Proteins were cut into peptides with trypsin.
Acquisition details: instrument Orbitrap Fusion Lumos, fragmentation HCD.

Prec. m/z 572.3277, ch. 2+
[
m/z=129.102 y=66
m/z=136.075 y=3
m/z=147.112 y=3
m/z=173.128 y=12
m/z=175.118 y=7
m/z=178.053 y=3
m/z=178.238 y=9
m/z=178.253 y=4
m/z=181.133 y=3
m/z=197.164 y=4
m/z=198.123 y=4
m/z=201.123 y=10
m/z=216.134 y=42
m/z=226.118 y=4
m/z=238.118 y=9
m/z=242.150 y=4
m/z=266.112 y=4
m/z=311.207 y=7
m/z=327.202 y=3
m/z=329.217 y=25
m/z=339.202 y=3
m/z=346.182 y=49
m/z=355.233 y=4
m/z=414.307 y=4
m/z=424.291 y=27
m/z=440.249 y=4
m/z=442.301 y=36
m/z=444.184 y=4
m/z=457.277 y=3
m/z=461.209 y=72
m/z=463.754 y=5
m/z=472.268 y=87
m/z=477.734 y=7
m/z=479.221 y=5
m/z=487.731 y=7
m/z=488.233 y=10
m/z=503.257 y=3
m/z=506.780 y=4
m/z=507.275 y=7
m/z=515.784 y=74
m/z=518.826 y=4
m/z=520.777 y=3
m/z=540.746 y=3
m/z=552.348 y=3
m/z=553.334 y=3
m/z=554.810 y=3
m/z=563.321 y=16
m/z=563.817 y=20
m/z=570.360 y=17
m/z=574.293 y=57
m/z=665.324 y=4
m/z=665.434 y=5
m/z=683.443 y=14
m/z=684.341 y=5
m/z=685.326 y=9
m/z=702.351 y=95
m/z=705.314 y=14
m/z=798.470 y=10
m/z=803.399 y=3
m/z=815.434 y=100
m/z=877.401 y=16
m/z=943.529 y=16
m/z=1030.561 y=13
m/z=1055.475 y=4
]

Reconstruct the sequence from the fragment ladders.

Charge 2+ and m/z 572.3277 put the neutral mass of the precursor at 1142.641 Da.

Series: y; read from: C-terminus; start: water plus a proton (19.018):
y1 175.118: +156.100 = R
y3 346.182: +171.064 = a gap consistent with G + N
y4 461.209: +115.027 = maybe D
y5 574.293: +113.084 = L/I
y6 702.351: +128.058 = Q
y7 815.434: +113.083 = L/I
y8 943.529: +128.095 = K
y9 1030.561: +87.032 = S
Delta (MH+ - last y): 113.09 = L/I

Here is the b series, read from the N-terminus and starting from a proton (1.007):
b2 201.123: +200.116 = a gap consistent with L/I + S, or T + V
b3 329.217: +128.094 = K
b4 442.301: +113.084 = L/I
b5 570.360: +128.059 = Q
b6 683.443: +113.083 = L/I
b7 798.470: +115.027 = maybe D
What is left from the last b ion to MH+ less water: 327.17 = residues left unassigned

The steps fix LSKLQL[115.027][171.064]R, where a mass stands for residues that they leave open. Any L could be I.

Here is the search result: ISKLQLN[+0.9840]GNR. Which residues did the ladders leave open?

Gap 115.027 -> N[+0.9840] (115.027)
Gap 171.064 -> GN (171.064)
The whole peptide comes to 1142.641 Da, against 1142.641 measured.

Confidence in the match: very strong, 99%
Assigned peaks:
y7: 815.43
y6: 702.35
y8^2: 472.27
y9^2: 515.78
y4: 461.21
y5: 574.29
y3: 346.18
int(SK): 216.13
b4: 442.30
b4-H2O: 424.29
b3: 329.22
precursor-NH3^2: 563.82
b5: 570.36
precursor-H2O^2: 563.32
y8: 943.53
b6: 683.44
y9: 1030.56
a2: 173.13
b7: 798.47
b2: 201.12
y6-NH3: 685.33
y1: 175.12
y9-NH3^2: 507.28
b3-H2O: 311.21
y8-NH3^2: 463.75
b6-H2O: 665.43
y9-H2O^2: 506.78
a4: 414.31
int(LQL): 355.23
int(SK-H2O): 198.12
int(LQ): 242.15
y4-NH3: 444.18
b5-NH3: 553.33
int(SKLQ): 457.28
b5-H2O: 552.35